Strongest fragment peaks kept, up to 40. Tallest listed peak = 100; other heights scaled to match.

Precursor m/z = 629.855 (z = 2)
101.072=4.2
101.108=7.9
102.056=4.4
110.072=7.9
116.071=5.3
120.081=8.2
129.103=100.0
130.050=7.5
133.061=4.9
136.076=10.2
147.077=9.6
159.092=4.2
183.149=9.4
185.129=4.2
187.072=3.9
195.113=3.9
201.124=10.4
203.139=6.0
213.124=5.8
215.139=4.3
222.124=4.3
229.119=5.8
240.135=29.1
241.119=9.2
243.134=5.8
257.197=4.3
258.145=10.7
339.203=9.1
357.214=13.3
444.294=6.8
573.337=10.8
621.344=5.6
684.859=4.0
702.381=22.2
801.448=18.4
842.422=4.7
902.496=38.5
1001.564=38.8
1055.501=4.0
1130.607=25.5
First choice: KEVTVEEVVRA
P(correct): 99%
Lower-ranked matches: -
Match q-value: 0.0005; Measured neutral mass: 1257.695 Da; Termini: one end was not made by the enzyme; Order not fixed by the main ion series: V8-A11
Labelled peaks:
- 101.11: a1
- 102.06: imm E
- 201.12: int VT
- 229.12: int EV
- 240.14: b2-18
- 241.12: b2-17
- 258.15: b2
- 339.20: b3-18
- 357.21: b3
- 444.29: y4
- 573.34: y5
- 621.34: prec-17^2+
- 702.38: y6
- 801.45: y7
- 902.50: y8
- 1001.56: y9
- 1130.61: y10

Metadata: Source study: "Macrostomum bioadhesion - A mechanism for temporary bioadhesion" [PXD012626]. Derived from Macrostomum lignano. Recorded for this sample: strain: DV1; material: tail tissue; extract: deglycosylated. Digestion was done with Lys-N. For these measurements the instrument was Q Exactive and fragmentation was done by HCD.